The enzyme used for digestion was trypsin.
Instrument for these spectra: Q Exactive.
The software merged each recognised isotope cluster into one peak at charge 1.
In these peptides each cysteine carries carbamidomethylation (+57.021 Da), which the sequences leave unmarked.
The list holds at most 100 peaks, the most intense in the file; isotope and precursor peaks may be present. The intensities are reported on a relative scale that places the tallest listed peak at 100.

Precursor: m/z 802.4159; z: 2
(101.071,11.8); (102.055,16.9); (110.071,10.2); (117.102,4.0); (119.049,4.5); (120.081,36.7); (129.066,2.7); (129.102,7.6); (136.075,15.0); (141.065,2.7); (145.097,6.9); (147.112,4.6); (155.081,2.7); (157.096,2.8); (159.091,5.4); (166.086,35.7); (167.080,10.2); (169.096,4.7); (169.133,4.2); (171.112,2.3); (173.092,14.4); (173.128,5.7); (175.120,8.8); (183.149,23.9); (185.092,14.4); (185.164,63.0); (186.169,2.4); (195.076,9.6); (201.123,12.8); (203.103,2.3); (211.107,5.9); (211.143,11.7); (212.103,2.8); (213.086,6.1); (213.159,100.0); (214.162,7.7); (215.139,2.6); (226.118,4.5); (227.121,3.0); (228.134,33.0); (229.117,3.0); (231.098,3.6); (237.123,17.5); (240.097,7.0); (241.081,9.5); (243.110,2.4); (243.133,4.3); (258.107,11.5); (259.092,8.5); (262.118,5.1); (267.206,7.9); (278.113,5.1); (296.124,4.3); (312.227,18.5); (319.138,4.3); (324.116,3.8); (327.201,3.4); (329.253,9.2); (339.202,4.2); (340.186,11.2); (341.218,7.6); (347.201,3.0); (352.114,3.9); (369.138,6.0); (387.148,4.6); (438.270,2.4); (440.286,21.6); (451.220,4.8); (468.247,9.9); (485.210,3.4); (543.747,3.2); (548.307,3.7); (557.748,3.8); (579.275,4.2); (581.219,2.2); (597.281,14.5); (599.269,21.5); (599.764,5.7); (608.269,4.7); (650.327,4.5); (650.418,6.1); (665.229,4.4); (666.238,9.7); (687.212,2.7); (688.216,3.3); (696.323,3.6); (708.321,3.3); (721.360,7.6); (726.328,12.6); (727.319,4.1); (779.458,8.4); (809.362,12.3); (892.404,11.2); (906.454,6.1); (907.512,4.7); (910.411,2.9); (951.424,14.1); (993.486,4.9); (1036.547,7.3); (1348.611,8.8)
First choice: VLVQPIEQEETTAF (confidence 0.99)
Molecular formula: C72H114N16O25 | Mass error: +2.0 ppm | Matched intensity: 46% | Peptide ends: one end was not made by the enzyme
Matched peaks:
166.09: y1
237.12: y2
213.16: b2
312.23: b3
440.29: b4
650.42: b6
779.46: b7
907.51: b8
1036.55: b9
185.16: a2
339.20: QPI internal
340.19: PIE internal
341.22: LVQ internal
369.14: EQE-H2O internal
387.15: EQE internal
438.27: LVQP internal
468.25: QPIE internal
597.28: PIEQE internal
726.33: PIEQEE internal
101.07: imm(Q)
102.06: imm(E)
120.08: imm(F)
186.17: a2 isotope
214.16: b2 isotope